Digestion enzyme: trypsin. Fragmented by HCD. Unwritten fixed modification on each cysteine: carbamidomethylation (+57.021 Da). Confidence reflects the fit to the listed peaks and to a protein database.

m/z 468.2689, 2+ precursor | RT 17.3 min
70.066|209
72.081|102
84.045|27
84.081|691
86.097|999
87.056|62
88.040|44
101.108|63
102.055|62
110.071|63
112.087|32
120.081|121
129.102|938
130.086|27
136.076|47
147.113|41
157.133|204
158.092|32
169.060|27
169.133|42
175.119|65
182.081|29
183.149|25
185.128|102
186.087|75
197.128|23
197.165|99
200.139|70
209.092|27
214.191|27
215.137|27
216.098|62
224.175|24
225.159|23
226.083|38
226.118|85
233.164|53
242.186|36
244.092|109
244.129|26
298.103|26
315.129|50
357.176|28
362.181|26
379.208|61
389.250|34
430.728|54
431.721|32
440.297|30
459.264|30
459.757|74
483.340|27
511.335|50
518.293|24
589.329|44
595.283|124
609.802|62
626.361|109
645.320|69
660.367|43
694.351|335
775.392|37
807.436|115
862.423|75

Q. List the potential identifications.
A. KIVSEFGR
Certainty: 0.99

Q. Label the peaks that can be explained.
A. immonium V (72.081); immonium E-18 (84.045); immonium K-17 (84.081); immonium L/I (86.097); a1 (101.108); immonium E (102.055); immonium R-17 (112.087); immonium F (120.081); y1-17 (158.092); y1 (175.119); a2 (214.191); b2-18 (224.175); b2-17 (225.159); b2 (242.186); y3-17 (362.181); y3 (379.208); parent-18(2+) (459.264); parent-17(2+) (459.757); y5 (595.283); y6 (694.351); y7 (807.436)

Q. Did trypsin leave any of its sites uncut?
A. Missed cleavage count: 1; located after K1.

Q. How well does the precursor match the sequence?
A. The error is -0.4 ppm, given a calculated m/z of 468.2691.

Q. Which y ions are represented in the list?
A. y1, y3, y5, y6 and y7.

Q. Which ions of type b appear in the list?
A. b2.